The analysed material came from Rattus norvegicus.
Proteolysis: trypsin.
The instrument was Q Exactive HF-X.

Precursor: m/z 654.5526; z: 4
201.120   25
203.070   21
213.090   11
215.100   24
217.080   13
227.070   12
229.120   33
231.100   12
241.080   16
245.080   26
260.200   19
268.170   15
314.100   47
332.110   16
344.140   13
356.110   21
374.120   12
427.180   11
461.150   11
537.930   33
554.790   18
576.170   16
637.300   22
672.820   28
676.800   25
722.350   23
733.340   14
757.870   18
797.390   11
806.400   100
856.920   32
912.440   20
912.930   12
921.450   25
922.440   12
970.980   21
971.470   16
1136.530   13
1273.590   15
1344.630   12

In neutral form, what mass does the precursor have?
Using (m/z − 1.00728) × 4, the mass is 2614.181 Da.

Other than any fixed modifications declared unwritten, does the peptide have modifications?
No, there is none to report.

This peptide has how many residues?
It has 23 residues.

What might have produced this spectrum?
DSEEDVVETPAVAHDEHTHQEIK
Confidence in the match: 0.99
Other possibilities: none in contention

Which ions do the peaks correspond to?
203.07 [b2+], 217.08 [internal-SE], 229.12 [internal-VE], 231.10 [internal-ET], 260.20 [y2+], 314.10 [b3-H2O+], 332.11 [b3+], 356.11 [internal-EED-H2O], 374.12 [internal-EED], 461.15 [b4+], 537.93 [y14+++], 576.17 [b5+], 637.30 [y10++], 672.82 [y11++], 722.35 [y12++], 757.87 [y13++], 797.39 [y14-H2O++], 806.40 [y14++], 856.92 [y15++], 912.44 [y16-H2O++], 912.93 [y16-NH3++], 921.45 [y16++], 970.98 [y17++], 1136.53 [y9+], 1273.59 [y10+], 1344.63 [y11+]

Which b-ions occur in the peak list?
b2, b3, b4 and b5.

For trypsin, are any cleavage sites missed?
The peptide contains none.

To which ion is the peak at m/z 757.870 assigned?
For m/z 757.870, the assignment is y13++: the last 13 residues (AVAHDEHTHQEIK), charge 2+.